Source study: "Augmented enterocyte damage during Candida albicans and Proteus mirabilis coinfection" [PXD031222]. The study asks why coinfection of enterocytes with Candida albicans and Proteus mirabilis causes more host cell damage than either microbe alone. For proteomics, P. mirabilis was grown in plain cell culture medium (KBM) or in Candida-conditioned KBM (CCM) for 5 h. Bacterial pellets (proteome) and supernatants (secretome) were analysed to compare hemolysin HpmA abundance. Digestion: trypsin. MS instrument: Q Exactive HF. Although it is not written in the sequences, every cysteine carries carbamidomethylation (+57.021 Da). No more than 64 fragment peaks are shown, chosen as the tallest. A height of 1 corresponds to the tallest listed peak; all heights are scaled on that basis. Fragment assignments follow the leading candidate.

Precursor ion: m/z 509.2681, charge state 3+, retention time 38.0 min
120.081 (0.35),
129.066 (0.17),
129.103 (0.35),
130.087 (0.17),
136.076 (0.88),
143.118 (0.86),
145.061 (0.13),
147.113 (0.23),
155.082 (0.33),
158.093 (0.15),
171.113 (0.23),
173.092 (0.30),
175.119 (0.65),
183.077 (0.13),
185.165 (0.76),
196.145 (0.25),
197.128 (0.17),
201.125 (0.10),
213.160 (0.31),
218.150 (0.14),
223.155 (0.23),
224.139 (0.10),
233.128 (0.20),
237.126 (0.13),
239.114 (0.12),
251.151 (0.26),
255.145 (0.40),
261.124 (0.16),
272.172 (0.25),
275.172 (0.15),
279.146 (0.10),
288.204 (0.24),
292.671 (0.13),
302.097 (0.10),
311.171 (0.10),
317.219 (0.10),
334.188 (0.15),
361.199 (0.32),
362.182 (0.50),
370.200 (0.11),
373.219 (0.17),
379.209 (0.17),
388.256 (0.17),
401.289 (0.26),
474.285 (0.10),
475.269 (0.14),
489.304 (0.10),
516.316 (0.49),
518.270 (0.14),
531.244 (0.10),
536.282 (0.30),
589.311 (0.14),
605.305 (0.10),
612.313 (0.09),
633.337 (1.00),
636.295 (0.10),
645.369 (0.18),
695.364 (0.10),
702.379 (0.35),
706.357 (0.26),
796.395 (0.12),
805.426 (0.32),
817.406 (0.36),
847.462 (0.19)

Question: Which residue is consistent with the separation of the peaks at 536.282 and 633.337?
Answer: Peak-to-peak difference 97.055; matches proline (P), residue mass 97.053.

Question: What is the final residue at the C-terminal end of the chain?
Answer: R, arginine.

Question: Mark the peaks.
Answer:
y1 +R 175.119
y2 +P 272.172
y3 +T 373.219
y4 +Y 536.282
y5 +P 633.337
y6 +Y 796.395
b3 +QIH 379.209
y1-NH3 158.093
y2-NH3 255.145
y4-H2O 518.270
b2-H2O 224.139
b3-H2O 361.199
b3-NH3 362.182
b4-H2O 474.285
b4-NH3 475.269
imm Y 136.076

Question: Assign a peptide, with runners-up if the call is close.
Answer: QIHIHTYPYTPR
Reliability: 0.99
Apparently also in the isolation window: VIVTGCLGAK [z=2] - y1 147.113, b2 213.160, y2 218.150, y3 275.172, y4 388.256, y6 605.305, y7 706.357, y8 805.426